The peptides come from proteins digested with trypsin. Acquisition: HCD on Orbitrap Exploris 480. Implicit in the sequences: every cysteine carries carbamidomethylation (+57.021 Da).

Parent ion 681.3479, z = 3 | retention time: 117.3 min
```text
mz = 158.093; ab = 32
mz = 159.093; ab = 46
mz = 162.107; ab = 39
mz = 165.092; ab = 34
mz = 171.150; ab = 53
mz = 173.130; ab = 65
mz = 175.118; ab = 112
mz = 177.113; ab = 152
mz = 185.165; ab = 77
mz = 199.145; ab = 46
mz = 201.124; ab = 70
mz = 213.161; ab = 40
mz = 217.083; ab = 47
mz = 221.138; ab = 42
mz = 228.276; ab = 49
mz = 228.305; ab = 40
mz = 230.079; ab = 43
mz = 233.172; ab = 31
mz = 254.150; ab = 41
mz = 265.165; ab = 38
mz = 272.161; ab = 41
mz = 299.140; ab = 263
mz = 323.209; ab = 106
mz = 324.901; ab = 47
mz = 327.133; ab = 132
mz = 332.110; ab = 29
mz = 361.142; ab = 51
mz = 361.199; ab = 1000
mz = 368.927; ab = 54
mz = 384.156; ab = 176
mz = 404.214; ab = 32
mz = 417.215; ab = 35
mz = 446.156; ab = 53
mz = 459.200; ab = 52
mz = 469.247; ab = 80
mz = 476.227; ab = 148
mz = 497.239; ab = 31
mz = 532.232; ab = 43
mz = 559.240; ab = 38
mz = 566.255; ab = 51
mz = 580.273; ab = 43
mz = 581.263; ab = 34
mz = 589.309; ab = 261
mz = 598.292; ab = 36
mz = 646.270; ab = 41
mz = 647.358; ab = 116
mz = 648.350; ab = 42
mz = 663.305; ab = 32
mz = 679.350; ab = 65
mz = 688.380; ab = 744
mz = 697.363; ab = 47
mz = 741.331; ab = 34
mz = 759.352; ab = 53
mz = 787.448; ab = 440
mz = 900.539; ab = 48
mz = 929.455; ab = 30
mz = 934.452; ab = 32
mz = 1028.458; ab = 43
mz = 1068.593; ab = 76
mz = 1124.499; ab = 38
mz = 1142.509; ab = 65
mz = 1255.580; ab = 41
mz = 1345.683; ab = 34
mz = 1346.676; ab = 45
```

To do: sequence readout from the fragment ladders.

A precursor at m/z 681.3479 with charge 3+ means a neutral mass of 2041.022 Da.

y series, C-terminal residue first, counted from water plus a proton (19.018):
y1 175.118: +156.100 = R
y2 361.199: +186.081 = W
y3 476.227: +115.028 = D
y4 589.309: +113.082 = L/I
y5 688.380: +99.071 = V
y6 787.448: +99.068 = V
y7 900.539: +113.091 = L/I
y? 1345.683: +445.144 = a stretch of undetermined residues
How far from the last y ion to MH+? 696.35 = a stretch of undetermined residues

The b series is read from the N-terminus and starts from a proton (1.007):
b2 327.133: +326.126 = a mass that would fit Y + Y
b3 384.156: +57.023 = G
b4 497.239: +113.083 = L/I
b5 598.292: +101.053 = T
b6 697.363: +99.071 = V
b? 1028.458: +331.095 = a stretch of undetermined residues
b? 1142.509: +114.051 = N
b? 1255.580: +113.071 = L/I

These steps get as far as <326.126>GLTV<331.095>NLVVLDWR, leaving the gaps open. Leu and Ile weigh the same, so both are written L.

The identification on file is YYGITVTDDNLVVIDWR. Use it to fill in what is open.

326.126: YY, 326.127 by calculation
331.095: TDD, 331.102 by calculation
The peptide's calculated mass is 2041.016 Da.

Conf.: confident, 99%
Assignments:
y1	175.118
y2	361.199
y3	476.227
y4	589.309
y5	688.380
y6	787.448
y7	900.539
y11	1345.683
b2	327.133
b3	384.156
b4	497.239
b5	598.292
b6	697.363
b9	1028.458
b10	1142.509
b11	1255.580
y1-NH3	158.093
y3-NH3	459.200
b5-H2O	580.273
b6-H2O	679.350
b10-H2O	1124.499
a2	299.140
a4	469.247
internal VV-CO	171.150
internal TV-CO	173.130
internal LV-CO	185.165
internal VV	199.145
internal TV	201.124
internal LV	213.161
internal TD	217.083
internal DN	230.079
internal GIT-H2O	254.150
internal GIT	272.161
internal TDD	332.110
internal TDDN	446.156
imm(W)	159.093
y11 13C	1346.676